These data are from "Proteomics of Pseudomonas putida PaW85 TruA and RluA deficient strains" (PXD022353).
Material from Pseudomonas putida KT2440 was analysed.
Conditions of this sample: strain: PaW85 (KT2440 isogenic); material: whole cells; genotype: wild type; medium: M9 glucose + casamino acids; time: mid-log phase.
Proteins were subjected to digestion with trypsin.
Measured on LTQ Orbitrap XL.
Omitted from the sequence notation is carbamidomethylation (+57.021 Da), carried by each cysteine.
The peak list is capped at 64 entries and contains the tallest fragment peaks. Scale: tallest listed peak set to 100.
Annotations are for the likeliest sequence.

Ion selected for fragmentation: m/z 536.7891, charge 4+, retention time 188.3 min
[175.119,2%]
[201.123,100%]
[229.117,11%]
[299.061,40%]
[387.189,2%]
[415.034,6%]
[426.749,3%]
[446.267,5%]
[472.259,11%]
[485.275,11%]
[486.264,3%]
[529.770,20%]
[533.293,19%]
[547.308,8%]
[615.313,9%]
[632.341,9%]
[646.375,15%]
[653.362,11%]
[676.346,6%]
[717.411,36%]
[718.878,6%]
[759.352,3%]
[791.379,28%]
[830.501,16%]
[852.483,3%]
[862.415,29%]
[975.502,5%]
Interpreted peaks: {"446.267": "y4", "533.293": "y5", "646.375": "y6", "717.411": "y7", "830.501": "y8", "852.483": "y15(2+)", "229.117": "b2", "201.123": "a2", "387.189": "internal ALSD"}
Potential peptides: {"DIDPDRFKNNVLALSDLAK": "90%"}
Modified residues: none; Intensity explained: 50%; Bond coverage: 7 of 18; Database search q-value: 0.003; Protein match: Hydrolase (ycaC-I, Q88PY7); Residues whose order the peaks leave open: D1-I2, D3-P4, D5-V11, D16-K19